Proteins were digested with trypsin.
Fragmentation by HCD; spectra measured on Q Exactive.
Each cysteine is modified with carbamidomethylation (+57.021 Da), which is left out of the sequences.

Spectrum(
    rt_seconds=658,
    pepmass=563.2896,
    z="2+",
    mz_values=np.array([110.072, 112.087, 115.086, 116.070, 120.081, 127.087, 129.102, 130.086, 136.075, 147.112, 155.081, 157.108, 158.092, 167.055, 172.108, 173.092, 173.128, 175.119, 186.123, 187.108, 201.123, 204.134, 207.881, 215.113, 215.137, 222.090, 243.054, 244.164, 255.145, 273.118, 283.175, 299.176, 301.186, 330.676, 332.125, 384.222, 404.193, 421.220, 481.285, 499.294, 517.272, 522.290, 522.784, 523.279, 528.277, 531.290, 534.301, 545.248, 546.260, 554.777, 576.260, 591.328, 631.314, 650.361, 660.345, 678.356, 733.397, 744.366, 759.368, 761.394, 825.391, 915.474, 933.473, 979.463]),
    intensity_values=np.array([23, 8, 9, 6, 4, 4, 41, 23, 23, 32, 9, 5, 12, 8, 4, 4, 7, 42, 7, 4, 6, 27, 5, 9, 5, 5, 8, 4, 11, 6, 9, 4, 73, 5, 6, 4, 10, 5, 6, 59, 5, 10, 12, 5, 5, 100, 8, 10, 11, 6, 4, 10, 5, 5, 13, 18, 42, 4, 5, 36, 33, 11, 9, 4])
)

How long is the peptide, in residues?
Peptide length = 10 residues.

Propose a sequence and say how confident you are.
RTYIGSM[+15.9949]PGK
Probability: 99%
Other contenders: none in contention

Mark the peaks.
147.112 y1 | 204.134 y2 | 301.186 y3 | 421.220 b3 | 534.301 b4 | 591.328 b5 | 678.356 b6 | 825.391 b7 | 979.463 b9 | 129.102 y1-H2O | 130.086 y1-NH3 | 186.123 y2-H2O | 187.108 y2-NH3 | 283.175 y3-H2O | 384.222 y4-CH4SO | 528.277 y6-CH4SO | 404.193 b3-NH3 | 517.272 b4-NH3 | 660.345 b6-H2O | 330.676 b6-H2O++ | 761.394 b7-CH4SO | 650.361 a6 | 531.290 precursor-CH4SO++ | 554.777 precursor-NH3++ | 332.125 int SM[+15.9949]P | 112.087 immonium R-NH3 | 136.075 immonium Y

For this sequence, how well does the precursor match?
The calculated value is m/z 563.2897, and the resulting error is -0.2 ppm.

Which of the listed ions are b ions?
b3, b4, b5, b6, b7 and b9.